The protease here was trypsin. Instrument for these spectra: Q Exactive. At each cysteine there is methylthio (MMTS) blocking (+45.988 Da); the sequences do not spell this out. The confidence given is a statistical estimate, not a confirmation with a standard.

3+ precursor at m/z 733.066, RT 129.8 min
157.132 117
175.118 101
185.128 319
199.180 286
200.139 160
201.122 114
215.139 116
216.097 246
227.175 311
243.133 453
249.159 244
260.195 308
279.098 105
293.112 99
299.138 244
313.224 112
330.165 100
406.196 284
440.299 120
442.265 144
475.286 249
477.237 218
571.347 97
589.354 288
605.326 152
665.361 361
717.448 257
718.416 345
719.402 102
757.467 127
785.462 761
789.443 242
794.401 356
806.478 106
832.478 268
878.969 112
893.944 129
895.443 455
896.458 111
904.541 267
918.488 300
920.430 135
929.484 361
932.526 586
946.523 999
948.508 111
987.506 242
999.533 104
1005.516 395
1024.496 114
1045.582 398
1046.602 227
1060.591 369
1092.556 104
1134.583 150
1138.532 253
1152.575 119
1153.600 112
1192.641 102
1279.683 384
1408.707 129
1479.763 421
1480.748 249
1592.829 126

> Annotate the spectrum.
[(260.20, "y2"), (589.35, "y5"), (717.45, "y6"), (832.48, "y7"), (946.52, "y8"), (1045.58, "y9"), (1192.64, "y10"), (1279.68, "y11"), (1408.71, "y12"), (1479.76, "y13"), (1592.83, "y14"), (999.53, "y17++"), (200.14, "b2"), (313.22, "b3"), (442.27, "b4"), (605.33, "b5"), (718.42, "b6"), (789.44, "b7"), (918.49, "b8"), (1005.52, "b9"), (1152.58, "b10"), (1480.75, "b13"), (571.35, "y5-H2O"), (929.48, "y8-NH3"), (987.51, "b9-H2O"), (1134.58, "b10-H2O"), (157.13, "int AI-CO"), (185.13, "int AI"), (199.18, "int LL-CO"), (215.14, "int IE-CO"), (227.18, "int LL"), (243.13, "int IE"), (293.11, "int EY"), (330.17, "int SEL"), (406.20, "int IEY")]

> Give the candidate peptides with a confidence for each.
KAIEYIAESFVNDKSELLK
Match confidence: 99%

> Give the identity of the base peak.
The ion y8 gives the peak at m/z 946.523; it corresponds to the last 8 residues (NDKSELLK), charge 1+.

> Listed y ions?
y2, y5, y6, y7, y8, y9, y10, y11, y12, y13, y14 and y17.